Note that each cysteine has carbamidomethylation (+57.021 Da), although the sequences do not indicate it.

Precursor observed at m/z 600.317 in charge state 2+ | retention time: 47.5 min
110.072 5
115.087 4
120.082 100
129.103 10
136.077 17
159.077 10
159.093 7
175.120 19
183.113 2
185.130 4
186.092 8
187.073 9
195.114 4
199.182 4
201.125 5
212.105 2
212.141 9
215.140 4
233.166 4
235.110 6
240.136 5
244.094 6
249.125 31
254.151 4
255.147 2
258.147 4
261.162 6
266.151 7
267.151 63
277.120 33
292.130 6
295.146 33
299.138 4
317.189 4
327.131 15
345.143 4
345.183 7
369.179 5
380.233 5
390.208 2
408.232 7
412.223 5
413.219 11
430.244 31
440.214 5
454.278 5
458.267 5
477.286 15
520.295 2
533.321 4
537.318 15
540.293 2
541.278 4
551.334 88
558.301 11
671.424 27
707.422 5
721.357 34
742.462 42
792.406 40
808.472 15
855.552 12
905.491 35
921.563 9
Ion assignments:
120.082 → F immonium
136.077 → Y immonium
159.077 → internal-SA
175.120 → y1
185.130 → internal-LA
233.166 → internal-FL-CO
235.110 → internal-AY
261.162 → internal-FL
267.151 → a2
292.130 → internal-YQ
295.146 → b2
380.233 → a3
408.232 → b3
413.219 → y4-NH3
430.244 → y4
540.293 → y5-H2O
541.278 → y5-NH3
558.301 → y5
792.406 → y7
905.491 → y8
Assignment: FFLAYQPSAR (prob. 99%)
Modifications: none
Explained intensity: 45%
Taxon: Homo sapiens
Neutral mass: 1198.619 Da
Order not fixed by the main ion series: A4-Y5, P7-A9

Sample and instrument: The biological material was derived from Homo sapiens. Fragmentation used: HCD.